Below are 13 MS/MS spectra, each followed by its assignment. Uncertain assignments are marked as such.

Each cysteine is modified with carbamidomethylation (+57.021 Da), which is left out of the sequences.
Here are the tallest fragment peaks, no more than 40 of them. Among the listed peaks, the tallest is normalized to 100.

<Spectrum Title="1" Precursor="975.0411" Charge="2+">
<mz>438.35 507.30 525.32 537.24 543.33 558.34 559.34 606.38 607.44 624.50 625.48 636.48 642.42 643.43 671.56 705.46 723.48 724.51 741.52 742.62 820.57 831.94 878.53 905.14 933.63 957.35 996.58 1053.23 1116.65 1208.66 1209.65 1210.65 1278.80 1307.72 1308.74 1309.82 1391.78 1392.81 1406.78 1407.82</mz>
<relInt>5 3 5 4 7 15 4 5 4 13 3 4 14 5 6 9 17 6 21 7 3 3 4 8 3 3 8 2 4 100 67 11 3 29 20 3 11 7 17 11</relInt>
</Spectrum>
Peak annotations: y5 = 558.34 | y6 = 671.56 | y9 = 996.58 | y11 = 1208.66 | y12 = 1307.72 | y13 = 1406.78 | b6 = 543.33 | b7 = 642.42 | b8 = 741.52 | b13 = 1278.80 | b14 = 1391.78 | b6-H2O = 525.32 | b7-H2O = 624.50 | b8-H2O = 723.48 | b9-H2O = 820.57 | y5 iso1 = 559.34 | b7-H2O iso1 = 625.48 | b7 iso1 = 643.43 | b8-H2O iso1 = 724.51 | b8 iso1 = 742.62 | y11 iso1 = 1209.65 | y12 iso1 = 1308.74 | b14 iso1 = 1392.81 | y13 iso1 = 1407.82
Peptide matches:
1. SSLVGVVVPDPEVLPGWAK: probable
Monoisotopic mass: 1948.0670 Da | Precursor error: +0.4 ppm | Measured neutral mass: 1948.068 Da

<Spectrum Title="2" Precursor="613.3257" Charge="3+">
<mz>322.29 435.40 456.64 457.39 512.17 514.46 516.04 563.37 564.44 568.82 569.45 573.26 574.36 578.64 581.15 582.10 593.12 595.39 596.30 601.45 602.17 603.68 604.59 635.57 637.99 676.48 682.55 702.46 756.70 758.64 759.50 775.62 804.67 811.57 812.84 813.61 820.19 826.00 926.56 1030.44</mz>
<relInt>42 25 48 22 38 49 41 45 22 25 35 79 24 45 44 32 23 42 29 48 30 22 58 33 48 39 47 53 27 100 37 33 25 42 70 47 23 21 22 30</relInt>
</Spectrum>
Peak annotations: y5 = 573.26 | y6 = 702.46 | y9^2 = 514.46 | y11^2 = 635.57 | y13^2 = 756.70 | y14^2 = 812.84 | b5 = 569.45 | b6 = 682.55 | b7 = 811.57 | b8 = 926.56 | b10^2 = 568.82 | b14^2 = 775.62 | y5 iso1 = 574.36
Peptide matches:
1. NVLELLEDPLEGQVNR: secure
Monoisotopic mass: 1836.9581 Da | Precursor error: -1.6 ppm | Measured neutral mass: 1836.955 Da

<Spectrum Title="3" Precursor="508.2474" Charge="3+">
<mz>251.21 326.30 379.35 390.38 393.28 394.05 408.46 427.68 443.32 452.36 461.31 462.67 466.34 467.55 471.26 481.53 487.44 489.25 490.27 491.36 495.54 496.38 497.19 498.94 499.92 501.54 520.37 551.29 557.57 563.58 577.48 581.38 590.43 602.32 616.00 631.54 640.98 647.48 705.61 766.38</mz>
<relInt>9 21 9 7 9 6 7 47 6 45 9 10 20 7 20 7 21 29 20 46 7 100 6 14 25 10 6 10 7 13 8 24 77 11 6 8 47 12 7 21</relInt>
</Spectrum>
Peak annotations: y3 = 379.35 | y4 = 466.34 | y5 = 581.38 | y8 = 766.38 | y9^2 = 452.36 | y11^2 = 590.43 | y12^2 = 640.98 | y9-H2O^2 = 443.32 | b3-H2O = 326.30 | b4-H2O = 489.25 | b5-H2O = 602.32 | b10-H2O^2 = 520.37 | y12^3 or b8-H2O^2 = 427.68
Peptide matches:
1. EITYLHGGADSGFR: secure
Monoisotopic mass: 1521.7212 Da | Precursor error: -0.5 ppm | Measured neutral mass: 1521.720 Da

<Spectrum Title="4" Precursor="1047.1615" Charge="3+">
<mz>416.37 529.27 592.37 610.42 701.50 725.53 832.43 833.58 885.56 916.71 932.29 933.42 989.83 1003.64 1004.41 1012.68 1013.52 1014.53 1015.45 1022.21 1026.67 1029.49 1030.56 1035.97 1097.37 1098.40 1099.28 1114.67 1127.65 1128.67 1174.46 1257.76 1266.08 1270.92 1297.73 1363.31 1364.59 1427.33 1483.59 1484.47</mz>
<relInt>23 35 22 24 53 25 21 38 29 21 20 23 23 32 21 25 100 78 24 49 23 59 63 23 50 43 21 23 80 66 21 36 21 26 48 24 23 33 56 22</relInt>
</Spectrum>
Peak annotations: y3 = 416.37 | y4 = 529.27 | y6 = 701.50 | y8 = 916.71 | y9 = 1013.52 | y10 = 1127.65 | y19^2 = 1022.21 | y23^2 = 1266.08 | b5 = 610.42 | b6 = 725.53 | b7 = 885.56 | b9 = 1097.37 | b12 = 1364.59 | b15^2 = 833.58 | b23^2 = 1270.92 | b27^2 = 1483.59 | b5-H2O = 592.37 | y9 iso1 = 1014.53 | b9 iso1 = 1098.40 | y10 iso1 = 1128.67
Peptide matches:
1. FLYSVDCPDPGLTEASEMNPSQTALQLR: probable
Monoisotopic mass: 3138.4638 Da | Precursor error: -0.4 ppm | Measured neutral mass: 3138.463 Da

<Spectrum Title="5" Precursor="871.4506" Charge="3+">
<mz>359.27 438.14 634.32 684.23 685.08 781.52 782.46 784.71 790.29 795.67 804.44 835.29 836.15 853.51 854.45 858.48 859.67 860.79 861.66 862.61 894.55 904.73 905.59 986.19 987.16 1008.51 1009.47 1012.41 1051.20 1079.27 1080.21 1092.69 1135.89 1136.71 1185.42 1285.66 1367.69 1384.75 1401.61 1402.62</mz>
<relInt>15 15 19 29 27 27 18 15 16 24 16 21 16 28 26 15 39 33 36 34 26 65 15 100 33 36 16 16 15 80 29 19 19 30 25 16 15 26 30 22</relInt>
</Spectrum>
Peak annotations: y3 = 359.27 | y8 = 894.55 | y12 = 1367.69 | y12^2 = 684.23 | y14^2 = 784.71 | y15^2 = 835.29 | y18^2 = 1012.41 | y19^2 = 1092.69 | y20^2 = 1135.89 | y21^3 = 795.67 | b15^2 = 859.67 | b18^2 = 1008.51
Peptide matches:
1. LDLSCNQLTSLPDNFPSLTHLVK: probable
Monoisotopic mass: 2611.3316 Da | Precursor error: -0.6 ppm | Measured neutral mass: 2611.330 Da

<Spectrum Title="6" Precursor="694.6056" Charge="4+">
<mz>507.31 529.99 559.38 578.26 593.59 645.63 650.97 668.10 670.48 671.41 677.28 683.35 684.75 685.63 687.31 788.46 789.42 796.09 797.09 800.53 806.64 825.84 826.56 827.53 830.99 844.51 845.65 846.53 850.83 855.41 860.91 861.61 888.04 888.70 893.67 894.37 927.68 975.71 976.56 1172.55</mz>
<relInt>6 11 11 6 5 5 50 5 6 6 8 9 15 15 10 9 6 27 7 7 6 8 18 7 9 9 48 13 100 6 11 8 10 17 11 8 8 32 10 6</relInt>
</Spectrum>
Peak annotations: y13^2 = 796.09 | y14^2 = 845.65 | y16^2 = 975.71 | y21^3 = 850.83 | b7 = 826.56 | b10^2 = 593.59 | b11^2 or y16^3 = 650.97 | b7 iso1 = 827.53
Peptide matches:
1. IIDKEINPYVDQWEQEGQFPAKK: probable
Monoisotopic mass: 2774.3915 Da | Precursor error: +0.6 ppm | Measured neutral mass: 2774.393 Da

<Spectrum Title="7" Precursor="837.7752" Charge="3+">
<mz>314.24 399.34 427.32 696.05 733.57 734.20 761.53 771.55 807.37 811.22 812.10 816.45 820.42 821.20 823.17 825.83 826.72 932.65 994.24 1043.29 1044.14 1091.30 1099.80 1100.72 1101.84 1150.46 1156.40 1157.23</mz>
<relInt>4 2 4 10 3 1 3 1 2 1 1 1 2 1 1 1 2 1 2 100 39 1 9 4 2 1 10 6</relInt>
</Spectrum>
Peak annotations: y18^2 = 1043.29 | y18^3 = 696.05 | y19^2 = 1099.80 | y19^3 = 733.57 | y20^2 = 1156.40 | b3 = 314.24 | b4 = 427.32 | a4 = 399.34
Peptide matches:
1. AELLPSDVTALVFQRPTTFDYK: probable
Monoisotopic mass: 2510.3057 Da | Precursor error: -0.8 ppm | Measured neutral mass: 2510.304 Da

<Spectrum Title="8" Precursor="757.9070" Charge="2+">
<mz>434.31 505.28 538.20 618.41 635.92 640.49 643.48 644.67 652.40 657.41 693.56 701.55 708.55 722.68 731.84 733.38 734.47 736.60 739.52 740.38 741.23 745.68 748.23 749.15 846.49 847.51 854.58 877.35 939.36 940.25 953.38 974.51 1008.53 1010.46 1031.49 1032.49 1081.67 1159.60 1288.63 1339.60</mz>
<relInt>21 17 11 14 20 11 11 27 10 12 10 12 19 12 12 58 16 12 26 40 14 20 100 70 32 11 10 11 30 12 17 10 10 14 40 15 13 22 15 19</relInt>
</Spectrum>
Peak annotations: y4 = 434.31 | y5 = 505.28 | y6 = 618.41 | y7 = 733.38 | y8 = 846.49 | y9 = 974.51 | y10 = 1031.49 | y11 = 1159.60 | y12 = 1288.63 | y13^2 = 701.55 | b9 = 1010.46 | b10 = 1081.67 | b6-NH3 = 652.40 | y7 iso1 = 734.47 | y8 iso1 = 847.51 | y10 iso1 = 1032.49
Peptide matches:
1. LLEQGQIDLASAEK: secure
Monoisotopic mass: 1513.7988 Da | Precursor error: +0.4 ppm | Measured neutral mass: 1513.799 Da

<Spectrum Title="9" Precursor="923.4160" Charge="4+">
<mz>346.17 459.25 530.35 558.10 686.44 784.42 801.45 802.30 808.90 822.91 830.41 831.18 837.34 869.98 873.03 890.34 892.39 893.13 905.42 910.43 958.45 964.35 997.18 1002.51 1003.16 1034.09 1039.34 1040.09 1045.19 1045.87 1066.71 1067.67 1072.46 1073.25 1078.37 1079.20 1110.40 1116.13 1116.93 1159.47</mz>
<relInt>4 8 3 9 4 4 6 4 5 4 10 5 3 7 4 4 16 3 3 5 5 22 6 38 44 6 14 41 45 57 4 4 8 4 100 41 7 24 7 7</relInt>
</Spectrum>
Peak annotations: y8 = 890.34 | y23^3 = 830.41 | y25^3 = 892.39 | y27^3 = 964.35 | y28^3 = 1002.51 | y29^3 = 1045.19 | y30^3 = 1078.37 | y31^3 = 1116.13 | b3 = 346.17 | b4 = 459.25 | b6 = 686.44 | b7 = 801.45 | y29-H2O^3 = 1039.34 | b7-NH3 = 784.42 | a5 = 530.35 | y10^2 or b5 = 558.10 | b7 iso1 = 802.30
Peptide matches:
1. TDEIVQDESGQSGEEVKSESVDIDHSPSTDNQTK: probable
Monoisotopic mass: 3689.6300 Da | Precursor error: +1.3 ppm | Measured neutral mass: 3689.635 Da

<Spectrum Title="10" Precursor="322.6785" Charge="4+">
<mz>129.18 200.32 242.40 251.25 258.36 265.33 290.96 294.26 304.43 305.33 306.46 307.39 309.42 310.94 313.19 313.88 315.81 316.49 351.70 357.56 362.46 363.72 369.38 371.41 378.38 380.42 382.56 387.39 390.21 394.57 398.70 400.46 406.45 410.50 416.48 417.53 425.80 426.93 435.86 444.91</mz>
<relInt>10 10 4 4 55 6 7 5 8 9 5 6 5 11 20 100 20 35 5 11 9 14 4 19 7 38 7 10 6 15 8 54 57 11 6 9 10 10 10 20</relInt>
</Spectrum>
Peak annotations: y3 = 416.48 | y4^2 = 258.36 | y5^2 = 315.81 | y6^2 = 380.42 | y7^2 = 444.91 | y10^3 = 406.45 | b5^2 = 265.33 | b7^2 = 387.39 | y1-H2O = 129.18 | b4 or y10-H2O^3 = 400.46
Peptide matches:
1. AKAEEEDVLRK: secure
Monoisotopic mass: 1286.6830 Da | Precursor error: +1.4 ppm | Measured neutral mass: 1286.685 Da

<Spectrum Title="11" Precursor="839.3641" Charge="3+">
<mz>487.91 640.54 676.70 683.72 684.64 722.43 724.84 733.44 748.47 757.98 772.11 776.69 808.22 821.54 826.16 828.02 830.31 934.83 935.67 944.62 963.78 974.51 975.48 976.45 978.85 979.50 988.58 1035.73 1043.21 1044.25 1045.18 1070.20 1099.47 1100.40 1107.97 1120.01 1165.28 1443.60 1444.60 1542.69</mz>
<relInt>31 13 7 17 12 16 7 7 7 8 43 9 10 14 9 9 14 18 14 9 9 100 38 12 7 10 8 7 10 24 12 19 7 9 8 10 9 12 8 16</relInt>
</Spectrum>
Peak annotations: y5 = 748.47 | y7 = 974.51 | y7^2 = 487.91 | y15^2 = 988.58 | y16^2 = 1070.20 | b11 = 1443.60 | b11^2 = 722.43 | b12 = 1542.69 | b12^2 = 772.11 | y12-H2O^2 = 828.02 | y15-H2O^2 or a8 = 979.50 | y7 iso1 = 975.48 | b11 iso1 = 1444.60
Peptide matches:
1. DYVYSTDYECFVPETWQWK: probable
Monoisotopic mass: 2515.0678 Da | Precursor error: +1.0 ppm | Measured neutral mass: 2515.070 Da

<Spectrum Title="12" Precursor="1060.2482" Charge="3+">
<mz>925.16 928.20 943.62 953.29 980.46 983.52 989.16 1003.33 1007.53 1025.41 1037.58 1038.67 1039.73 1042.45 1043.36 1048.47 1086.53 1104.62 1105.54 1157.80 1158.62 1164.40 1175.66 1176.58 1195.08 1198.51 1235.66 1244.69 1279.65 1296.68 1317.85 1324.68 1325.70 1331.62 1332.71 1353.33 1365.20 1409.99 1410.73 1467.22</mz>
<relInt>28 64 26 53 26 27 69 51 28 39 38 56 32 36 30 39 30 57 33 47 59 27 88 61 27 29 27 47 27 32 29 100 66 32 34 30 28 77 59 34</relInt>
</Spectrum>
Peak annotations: y10 = 1104.62 | y11 = 1175.66 | y13 = 1331.62 | y18^2 = 928.20 | b9 = 983.52 | b12 = 1324.68 | b18^2 = 953.29 | b25^2 = 1317.85 | b26^2 = 1353.33 | b27^2 = 1409.99 | y10-H2O or b21-H2O^2 = 1086.53 | b23-NH3^2 or b23-H2O^2 = 1195.08 | y10 iso1 = 1105.54 | y11 iso1 = 1176.58 | b12 iso1 = 1325.70
Peptide matches:
1. TTLIAQLLEHGFPVVDLGVADDTVEALLTK: probable
Monoisotopic mass: 3177.7173 Da | Precursor error: +1.7 ppm | Measured neutral mass: 3177.723 Da

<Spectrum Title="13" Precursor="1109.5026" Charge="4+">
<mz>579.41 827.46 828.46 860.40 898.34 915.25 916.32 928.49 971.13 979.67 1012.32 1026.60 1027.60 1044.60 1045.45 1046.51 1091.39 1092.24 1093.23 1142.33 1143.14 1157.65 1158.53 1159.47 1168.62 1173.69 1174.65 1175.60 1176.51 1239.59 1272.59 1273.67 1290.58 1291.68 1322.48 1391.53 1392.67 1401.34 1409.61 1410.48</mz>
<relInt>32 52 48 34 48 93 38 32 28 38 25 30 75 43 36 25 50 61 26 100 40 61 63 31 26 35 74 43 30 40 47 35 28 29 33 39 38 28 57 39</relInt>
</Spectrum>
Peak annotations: y7 = 860.40 | y10 = 1157.65 | y10^2 = 579.41 | y11 = 1272.59 | y21^2 = 1142.33 | b7 = 915.25 | b8 = 1012.32 | b12 = 1409.61 | b7 iso1 = 916.32 | y11 iso1 = 1273.67 | b12 iso1 = 1410.48
Peptide matches:
1. YNMDNYNPPQTAPIQEEFPSGPEITEAEDPTVEEENALR: uncertain
Measured neutral mass: 4433.981 Da

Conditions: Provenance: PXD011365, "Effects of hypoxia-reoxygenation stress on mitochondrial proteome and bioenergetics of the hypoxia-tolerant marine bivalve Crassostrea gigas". The sample is from Magallana gigas. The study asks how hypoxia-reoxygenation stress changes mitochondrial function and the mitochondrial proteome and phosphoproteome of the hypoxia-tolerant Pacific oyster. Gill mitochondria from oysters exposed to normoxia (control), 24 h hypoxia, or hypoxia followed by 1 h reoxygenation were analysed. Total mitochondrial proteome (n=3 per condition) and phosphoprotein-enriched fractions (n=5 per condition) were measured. Protease: trypsin. Expect fragment mass errors of up to 0.5 m/z.